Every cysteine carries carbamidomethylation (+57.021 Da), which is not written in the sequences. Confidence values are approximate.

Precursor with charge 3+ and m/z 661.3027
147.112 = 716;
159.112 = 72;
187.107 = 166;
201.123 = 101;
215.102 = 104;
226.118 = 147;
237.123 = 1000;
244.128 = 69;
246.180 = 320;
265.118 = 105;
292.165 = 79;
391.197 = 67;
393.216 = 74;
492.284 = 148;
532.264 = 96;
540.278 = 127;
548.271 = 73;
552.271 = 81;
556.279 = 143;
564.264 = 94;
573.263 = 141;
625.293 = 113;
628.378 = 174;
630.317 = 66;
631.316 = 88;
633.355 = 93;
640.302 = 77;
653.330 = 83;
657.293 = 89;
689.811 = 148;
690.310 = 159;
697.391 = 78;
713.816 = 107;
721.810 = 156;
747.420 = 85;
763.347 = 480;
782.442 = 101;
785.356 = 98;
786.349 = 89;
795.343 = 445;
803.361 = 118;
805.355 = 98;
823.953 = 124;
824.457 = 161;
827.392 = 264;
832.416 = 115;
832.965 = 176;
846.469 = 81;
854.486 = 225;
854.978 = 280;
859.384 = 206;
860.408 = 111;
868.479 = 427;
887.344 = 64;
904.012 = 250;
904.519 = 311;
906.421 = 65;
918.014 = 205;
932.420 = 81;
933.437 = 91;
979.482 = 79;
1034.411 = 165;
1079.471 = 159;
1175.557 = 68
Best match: TYKFEGEARDNDYM[Oxidation]VK, 99%
Mods: oxidation on M14
Molecular formula: C86H128N22O30S
Theoretical neutral mass: 1980.8887 Da
Mass error: -1.2 ppm
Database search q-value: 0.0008
Order not fixed by the main ion series: T1-Y2, G6-E7, A8-D10, N11-D12
Assigned peaks: 147.112 -> y1; 246.180 -> y2; 556.279 -> y4; 785.356 -> y6; 564.264 -> y9 2+; 657.293 -> y11 2+; 721.810 -> y12 2+; 859.384 -> y14 2+; 573.263 -> y14 3+; 265.118 -> b2; 393.216 -> b3; 540.278 -> b4; 713.816 -> b12 2+; 795.343 -> b13 2+; 492.284 -> y4-CH4SO; 532.264 -> y9-CH4SO 2+; 625.293 -> y11-CH4SO 2+; 689.811 -> y12-CH4SO 2+; 827.392 -> y14-CH4SO 2+; 932.420 -> y15-NH3 2+; 786.349 -> b13-H2O 2+; 237.123 -> a2; 690.310 -> y12-CH4SO 2+ isotope

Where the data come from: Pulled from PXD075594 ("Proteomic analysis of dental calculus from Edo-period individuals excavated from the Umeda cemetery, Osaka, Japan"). Recorded for this sample: organism: Homo sapiens; material: dental calculus (archaeological). Digestion was done with trypsin. Recorded with HCD fragmentation (instrument: Q Exactive Plus).